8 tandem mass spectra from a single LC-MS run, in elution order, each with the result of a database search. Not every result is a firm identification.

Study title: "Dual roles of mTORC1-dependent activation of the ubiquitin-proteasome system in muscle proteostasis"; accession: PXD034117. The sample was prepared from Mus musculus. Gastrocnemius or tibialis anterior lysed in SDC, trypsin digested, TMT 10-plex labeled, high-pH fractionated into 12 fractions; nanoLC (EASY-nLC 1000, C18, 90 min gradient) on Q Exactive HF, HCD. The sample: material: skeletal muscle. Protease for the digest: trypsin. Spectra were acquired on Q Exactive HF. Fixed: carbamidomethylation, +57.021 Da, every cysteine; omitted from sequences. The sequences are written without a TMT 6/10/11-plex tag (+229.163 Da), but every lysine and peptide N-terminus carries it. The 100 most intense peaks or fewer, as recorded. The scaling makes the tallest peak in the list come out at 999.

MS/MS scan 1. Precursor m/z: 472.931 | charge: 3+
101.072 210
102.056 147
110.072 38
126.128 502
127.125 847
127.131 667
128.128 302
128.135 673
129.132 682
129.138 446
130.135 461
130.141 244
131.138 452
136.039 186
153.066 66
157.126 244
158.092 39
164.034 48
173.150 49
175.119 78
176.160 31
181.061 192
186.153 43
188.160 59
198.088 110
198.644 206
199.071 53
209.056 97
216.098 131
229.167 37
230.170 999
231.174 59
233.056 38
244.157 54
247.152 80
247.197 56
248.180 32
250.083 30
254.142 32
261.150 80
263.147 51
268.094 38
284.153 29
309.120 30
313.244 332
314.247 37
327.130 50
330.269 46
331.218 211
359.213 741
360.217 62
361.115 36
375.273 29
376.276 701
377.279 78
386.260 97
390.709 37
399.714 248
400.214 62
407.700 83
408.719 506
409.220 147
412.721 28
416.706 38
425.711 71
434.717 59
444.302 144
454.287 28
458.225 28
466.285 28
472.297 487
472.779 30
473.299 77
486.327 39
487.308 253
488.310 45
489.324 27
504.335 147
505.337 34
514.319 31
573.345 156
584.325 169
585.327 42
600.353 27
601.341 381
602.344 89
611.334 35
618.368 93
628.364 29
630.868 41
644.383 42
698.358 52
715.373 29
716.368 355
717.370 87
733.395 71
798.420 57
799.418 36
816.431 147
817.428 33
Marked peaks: none made
Best candidate: no confident match

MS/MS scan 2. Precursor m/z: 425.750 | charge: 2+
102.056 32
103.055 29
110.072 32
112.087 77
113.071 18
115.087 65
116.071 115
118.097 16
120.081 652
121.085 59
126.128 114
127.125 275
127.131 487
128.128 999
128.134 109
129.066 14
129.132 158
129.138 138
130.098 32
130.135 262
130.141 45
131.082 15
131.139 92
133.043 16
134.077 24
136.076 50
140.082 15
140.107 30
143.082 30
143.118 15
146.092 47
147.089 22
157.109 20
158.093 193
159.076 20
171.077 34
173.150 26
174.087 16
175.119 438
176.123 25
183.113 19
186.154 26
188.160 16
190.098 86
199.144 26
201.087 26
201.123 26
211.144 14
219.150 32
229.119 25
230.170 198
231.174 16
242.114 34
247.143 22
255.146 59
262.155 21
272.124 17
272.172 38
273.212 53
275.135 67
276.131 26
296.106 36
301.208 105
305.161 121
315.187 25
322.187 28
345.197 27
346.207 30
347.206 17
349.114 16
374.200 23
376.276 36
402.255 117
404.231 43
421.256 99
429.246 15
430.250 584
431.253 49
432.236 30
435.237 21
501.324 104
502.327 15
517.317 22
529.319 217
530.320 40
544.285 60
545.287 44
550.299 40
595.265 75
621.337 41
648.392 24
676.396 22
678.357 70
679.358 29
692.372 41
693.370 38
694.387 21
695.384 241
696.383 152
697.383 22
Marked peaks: none made
Best candidate: no reliable match

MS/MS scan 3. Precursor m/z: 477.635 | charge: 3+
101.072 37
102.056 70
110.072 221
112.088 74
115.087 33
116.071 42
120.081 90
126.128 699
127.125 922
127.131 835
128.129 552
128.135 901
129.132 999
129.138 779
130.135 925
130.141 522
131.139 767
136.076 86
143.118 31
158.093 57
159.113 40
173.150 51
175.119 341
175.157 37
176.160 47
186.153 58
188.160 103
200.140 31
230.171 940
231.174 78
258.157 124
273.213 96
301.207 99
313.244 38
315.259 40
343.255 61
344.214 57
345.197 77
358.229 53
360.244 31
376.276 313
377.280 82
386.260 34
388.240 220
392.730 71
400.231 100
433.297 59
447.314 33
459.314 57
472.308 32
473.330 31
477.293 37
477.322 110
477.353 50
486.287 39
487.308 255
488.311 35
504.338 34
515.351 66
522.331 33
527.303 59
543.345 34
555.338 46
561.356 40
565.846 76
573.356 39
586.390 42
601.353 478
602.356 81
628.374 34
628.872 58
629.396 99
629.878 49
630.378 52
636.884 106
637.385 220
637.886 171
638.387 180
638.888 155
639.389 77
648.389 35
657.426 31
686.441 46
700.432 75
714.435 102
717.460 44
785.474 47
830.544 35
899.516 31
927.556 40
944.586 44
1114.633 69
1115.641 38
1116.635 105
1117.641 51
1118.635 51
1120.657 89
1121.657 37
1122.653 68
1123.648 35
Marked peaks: none made
Best candidate: none found

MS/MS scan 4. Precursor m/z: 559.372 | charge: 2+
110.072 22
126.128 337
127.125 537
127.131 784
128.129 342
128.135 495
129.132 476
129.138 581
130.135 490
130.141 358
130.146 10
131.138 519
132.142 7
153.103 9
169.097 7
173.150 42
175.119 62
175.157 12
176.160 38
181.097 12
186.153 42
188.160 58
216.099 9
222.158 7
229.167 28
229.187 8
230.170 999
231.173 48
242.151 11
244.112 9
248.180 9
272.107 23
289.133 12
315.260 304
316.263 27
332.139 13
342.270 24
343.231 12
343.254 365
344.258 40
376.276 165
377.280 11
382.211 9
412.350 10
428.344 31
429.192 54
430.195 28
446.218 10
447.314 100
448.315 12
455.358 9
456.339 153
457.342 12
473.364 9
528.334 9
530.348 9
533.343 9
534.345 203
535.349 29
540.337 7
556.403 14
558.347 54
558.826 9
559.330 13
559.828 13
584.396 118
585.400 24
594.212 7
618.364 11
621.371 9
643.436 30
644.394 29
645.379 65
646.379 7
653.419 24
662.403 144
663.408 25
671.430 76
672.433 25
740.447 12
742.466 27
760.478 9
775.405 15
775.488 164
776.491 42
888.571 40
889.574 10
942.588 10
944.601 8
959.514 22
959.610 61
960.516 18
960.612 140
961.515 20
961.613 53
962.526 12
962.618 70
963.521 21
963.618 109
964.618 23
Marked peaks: 126.128 -> reporter, 127.125 -> reporter, 127.131 -> reporter, 128.129 -> reporter, 128.135 -> reporter, 129.132 -> reporter, 129.138 -> reporter, 130.135 -> reporter, 130.141 -> reporter, 130.146 -> reporter, 131.138 -> reporter, 132.142 -> reporter iso1, 230.170 -> tag ion, 231.173 -> tag ion iso1, 242.151 -> internal-VAA, 315.260 -> a1, 316.263 -> a1 iso1, 343.254 -> b1, 344.258 -> b1 iso1, 376.276 -> y1, 377.280 -> y1 iso1, 447.314 -> y2, 448.315 -> y2 iso1, 534.345 -> y3, 535.349 -> y3 iso1, 556.403 -> a4, 584.396 -> b4, 585.400 -> b4 iso1, 643.436 -> a5, 653.419 -> b5-H2O, 671.430 -> b5, 672.433 -> b5 iso1, 742.466 -> b6, 775.488 -> y6, 776.491 -> y6 iso1
Best candidate: LVAASAK
Probability: 50%

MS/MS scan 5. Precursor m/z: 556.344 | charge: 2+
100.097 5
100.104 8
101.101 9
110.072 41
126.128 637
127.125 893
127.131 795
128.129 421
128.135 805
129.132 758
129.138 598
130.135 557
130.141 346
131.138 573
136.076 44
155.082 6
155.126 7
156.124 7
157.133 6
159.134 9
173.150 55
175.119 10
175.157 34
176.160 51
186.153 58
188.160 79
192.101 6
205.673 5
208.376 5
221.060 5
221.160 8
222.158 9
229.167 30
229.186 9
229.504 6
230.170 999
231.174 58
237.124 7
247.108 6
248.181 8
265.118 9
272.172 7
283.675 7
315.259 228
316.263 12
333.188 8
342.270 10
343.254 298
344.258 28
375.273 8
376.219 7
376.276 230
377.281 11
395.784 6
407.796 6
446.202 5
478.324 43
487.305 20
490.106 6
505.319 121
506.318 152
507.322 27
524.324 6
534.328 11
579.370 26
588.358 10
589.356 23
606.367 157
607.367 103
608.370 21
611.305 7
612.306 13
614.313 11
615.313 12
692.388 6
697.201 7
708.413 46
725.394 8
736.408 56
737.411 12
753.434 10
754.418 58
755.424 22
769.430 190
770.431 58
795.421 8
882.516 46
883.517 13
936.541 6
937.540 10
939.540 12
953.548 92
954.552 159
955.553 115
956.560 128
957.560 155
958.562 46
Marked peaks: none made
Best candidate: no confident match

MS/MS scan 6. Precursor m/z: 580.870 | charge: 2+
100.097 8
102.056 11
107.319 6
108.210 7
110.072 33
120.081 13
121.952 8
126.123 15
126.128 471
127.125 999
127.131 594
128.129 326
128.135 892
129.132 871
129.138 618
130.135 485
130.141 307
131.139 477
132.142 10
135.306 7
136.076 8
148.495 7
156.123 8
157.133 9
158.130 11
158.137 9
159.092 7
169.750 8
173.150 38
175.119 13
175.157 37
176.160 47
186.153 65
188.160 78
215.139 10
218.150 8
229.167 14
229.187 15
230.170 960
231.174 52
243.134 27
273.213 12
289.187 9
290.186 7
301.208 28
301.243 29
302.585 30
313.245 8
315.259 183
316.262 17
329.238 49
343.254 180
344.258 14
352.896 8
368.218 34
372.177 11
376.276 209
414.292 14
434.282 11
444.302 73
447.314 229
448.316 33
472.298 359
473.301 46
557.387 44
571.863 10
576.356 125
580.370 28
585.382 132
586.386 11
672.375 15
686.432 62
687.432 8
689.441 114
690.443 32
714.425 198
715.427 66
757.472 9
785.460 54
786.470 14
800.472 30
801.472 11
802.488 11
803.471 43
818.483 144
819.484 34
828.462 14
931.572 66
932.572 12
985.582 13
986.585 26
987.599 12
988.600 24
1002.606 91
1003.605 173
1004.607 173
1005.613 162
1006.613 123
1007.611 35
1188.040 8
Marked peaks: none made
Best candidate: unknown

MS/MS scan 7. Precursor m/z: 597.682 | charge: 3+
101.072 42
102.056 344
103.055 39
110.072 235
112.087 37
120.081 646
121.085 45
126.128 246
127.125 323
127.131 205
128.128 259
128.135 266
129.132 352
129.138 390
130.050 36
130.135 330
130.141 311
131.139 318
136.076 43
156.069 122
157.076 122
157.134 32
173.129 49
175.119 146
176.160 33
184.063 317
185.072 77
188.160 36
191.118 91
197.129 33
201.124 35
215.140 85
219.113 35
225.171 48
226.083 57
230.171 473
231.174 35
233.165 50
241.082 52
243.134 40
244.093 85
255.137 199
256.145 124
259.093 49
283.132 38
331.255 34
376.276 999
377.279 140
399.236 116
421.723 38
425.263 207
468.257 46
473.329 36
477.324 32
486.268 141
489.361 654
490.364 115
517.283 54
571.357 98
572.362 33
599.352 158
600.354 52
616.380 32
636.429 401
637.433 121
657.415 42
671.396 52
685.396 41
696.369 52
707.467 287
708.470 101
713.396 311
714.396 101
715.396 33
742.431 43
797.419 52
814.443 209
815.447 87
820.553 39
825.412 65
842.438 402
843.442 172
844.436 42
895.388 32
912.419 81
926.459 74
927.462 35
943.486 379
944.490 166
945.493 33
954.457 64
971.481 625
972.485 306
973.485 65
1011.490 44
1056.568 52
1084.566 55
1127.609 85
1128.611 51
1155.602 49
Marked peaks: none made
Best candidate: unidentified

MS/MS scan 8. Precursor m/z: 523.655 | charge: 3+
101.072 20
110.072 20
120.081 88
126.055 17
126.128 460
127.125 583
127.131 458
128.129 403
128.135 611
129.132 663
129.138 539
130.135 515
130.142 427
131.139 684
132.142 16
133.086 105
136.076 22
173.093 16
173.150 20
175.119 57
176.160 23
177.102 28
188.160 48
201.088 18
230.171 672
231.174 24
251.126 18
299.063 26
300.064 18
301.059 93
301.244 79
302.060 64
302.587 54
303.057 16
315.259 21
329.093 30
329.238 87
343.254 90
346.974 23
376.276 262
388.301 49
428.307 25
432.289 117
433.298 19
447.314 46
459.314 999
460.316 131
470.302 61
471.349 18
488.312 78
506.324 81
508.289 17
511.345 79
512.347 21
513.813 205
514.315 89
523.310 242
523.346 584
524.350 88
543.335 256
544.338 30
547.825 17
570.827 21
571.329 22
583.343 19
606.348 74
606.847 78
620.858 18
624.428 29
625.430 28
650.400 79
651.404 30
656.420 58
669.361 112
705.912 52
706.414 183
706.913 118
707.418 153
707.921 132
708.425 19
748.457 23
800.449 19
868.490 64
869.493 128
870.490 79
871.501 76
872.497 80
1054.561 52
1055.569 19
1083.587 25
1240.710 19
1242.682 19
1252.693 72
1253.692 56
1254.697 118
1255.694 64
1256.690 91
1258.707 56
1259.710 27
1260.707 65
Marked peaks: none made
Best candidate: not identified